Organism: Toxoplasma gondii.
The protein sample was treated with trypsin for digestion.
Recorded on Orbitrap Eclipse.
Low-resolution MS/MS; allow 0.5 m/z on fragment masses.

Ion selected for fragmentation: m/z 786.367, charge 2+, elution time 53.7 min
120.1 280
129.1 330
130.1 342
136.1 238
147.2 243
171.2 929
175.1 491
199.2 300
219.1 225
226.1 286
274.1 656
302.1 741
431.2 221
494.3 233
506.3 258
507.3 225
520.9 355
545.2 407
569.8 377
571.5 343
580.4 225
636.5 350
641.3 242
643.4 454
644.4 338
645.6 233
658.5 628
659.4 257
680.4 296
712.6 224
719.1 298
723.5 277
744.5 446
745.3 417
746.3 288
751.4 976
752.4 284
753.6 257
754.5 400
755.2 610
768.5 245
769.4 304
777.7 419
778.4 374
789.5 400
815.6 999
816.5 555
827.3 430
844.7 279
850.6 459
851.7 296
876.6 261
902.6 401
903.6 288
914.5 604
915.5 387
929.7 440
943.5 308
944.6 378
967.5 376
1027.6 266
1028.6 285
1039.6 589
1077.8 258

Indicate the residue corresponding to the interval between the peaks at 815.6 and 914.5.
The residue matching the gap of 98.9 is valine (V), residue mass 99.1.

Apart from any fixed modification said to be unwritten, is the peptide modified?
Affirmative: oxidation on M11.

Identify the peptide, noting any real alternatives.
1. DWENLVATHSM(ox)PR [99%]

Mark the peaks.
175.1 y1, 274.1 a2, 302.1 b2, 431.2 b3, 506.3 y4, 545.2 b4, 571.5 y10++, 641.3 b5-NH3, 643.4 y5, 658.5 b5, 659.4 b5 isotope, 744.5 y6, 777.7 precursor-H2O++, 815.6 y7, 816.5 y7 isotope, 914.5 y8, 915.5 y8 isotope, 929.7 b8, 1027.6 y9

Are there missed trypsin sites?
None.

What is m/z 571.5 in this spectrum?
The ion at m/z 571.5 is y10++, corresponding to the last 10 residues (NLVATHSMPR), charge 2+.

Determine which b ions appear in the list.
b2, b3, b4, b5 and b8.